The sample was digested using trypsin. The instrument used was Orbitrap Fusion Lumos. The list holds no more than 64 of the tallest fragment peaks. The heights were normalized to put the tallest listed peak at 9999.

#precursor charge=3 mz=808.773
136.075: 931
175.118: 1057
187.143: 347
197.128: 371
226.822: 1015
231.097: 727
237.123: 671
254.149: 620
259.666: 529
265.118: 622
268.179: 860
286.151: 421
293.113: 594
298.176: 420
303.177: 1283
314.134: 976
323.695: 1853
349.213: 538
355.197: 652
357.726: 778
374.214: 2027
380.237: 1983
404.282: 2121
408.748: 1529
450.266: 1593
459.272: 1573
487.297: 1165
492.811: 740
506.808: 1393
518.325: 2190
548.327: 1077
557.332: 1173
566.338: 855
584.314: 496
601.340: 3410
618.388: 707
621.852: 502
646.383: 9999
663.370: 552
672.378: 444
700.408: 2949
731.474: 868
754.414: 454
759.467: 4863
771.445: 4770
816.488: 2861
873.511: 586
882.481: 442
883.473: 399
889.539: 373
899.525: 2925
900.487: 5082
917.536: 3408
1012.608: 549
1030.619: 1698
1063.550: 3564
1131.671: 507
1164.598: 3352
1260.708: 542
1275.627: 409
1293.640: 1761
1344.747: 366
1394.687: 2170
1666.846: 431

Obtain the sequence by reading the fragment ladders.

Precursor: m/z 808.773; charge: 3+; neutral mass: 2423.297 Da.

The y ladder begins at 19.018 (water plus a proton) and is read from the C-terminus:
y1 175.118: +156.100 = R
y2 303.177: +128.059 = Q
y3 374.214: +71.037 = A
y4 487.297: +113.083 = L/I
y5 601.340: +114.043 = N
y6 700.408: +99.068 = V
y7 771.445: +71.037 = A
y8 900.487: +129.042 = E
y9 1063.550: +163.063 = Y
y10 1164.598: +101.048 = T
y11 1293.640: +129.042 = E
y12 1394.687: +101.047 = T
Difference between MH+ and the last y ion: 1029.62 = an unread stretch

The b ladder begins at 1.007 (a proton) and is read from the N-terminus:
b1 404.282: +403.275 = V with the terminal +304.21
b2 518.325: +114.043 = N
b3 646.383: +128.058 = Q
b4 759.467: +113.084 = L/I
b5 816.488: +57.021 = G
b6 917.536: +101.048 = T
b7 1030.619: +113.083 = L/I
b8 1131.671: +101.052 = T
b9 1260.708: +129.037 = E

Matched peptide: (+304.21)-VNQIGTLTETYEAVNLAQR. Calculated mass: 2423.298 Da. These steps cannot tell L from I.

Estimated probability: 99%
Annotation: {"136.075": "immonium Y", "175.118": "y(1)", "231.097": "internal TE", "237.123": "internal TY-28", "265.118": "internal TY", "286.151": "y(2)-17", "293.113": "internal YE", "303.177": "y(2)", "374.214": "y(3)", "404.282": "b(1)", "487.297": "y(4)", "518.325": "b(2)", "584.314": "y(5)-17", "601.340": "y(5)", "618.388": "a(3)", "646.383": "b(3)", "700.408": "y(6)", "731.474": "a(4)", "754.414": "y(7)-17", "759.467": "b(4)", "771.445": "y(7)", "816.488": "b(5)", "882.481": "y(8)-18", "889.539": "a(6)", "899.525": "b(6)-18", "900.487": "y(8)", "917.536": "b(6)", "1012.608": "b(7)-18", "1030.619": "b(7)", "1063.550": "y(9)", "1131.671": "b(8)", "1164.598": "y(10)", "1260.708": "b(9)", "1275.627": "y(11)-18", "1293.640": "y(11)", "1394.687": "y(12)"}